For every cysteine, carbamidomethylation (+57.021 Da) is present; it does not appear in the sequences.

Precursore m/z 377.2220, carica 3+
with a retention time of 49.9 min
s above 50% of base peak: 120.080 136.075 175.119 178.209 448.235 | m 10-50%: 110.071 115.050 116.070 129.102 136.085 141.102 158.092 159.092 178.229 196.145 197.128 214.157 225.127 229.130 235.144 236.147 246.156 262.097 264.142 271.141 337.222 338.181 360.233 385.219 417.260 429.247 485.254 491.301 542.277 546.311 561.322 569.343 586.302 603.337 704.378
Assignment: AAK[+114.0429]ALLAMAR
Conf.: 0.99
Modifications: a diglycine remnant of ubiquitin on K3
Monoisotopic mass: 1128.6437 Da
Mass error: +0.4 ppm
Explained intensity: 23%
Bonds covered: 5 of 9
From protein: AT-rich interactive domain-containing protein 1B (ARID1B, Q8NFD5)
Measured neutral mass: 1128.644 Da
Fragment ions:
175.119	y1
448.235	y4
561.322	y5
246.156	y2
158.092	y1-NH3
385.219	b3
569.343	b5
229.130	y2-NH3

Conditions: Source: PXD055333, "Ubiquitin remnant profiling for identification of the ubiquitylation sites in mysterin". Organism: Homo sapiens. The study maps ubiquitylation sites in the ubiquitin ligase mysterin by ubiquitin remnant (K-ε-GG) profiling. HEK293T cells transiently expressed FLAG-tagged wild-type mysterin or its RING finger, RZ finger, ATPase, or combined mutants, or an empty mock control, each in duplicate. Proteolysis: trypsin. Setup: Orbitrap Fusion Lumos, HCD.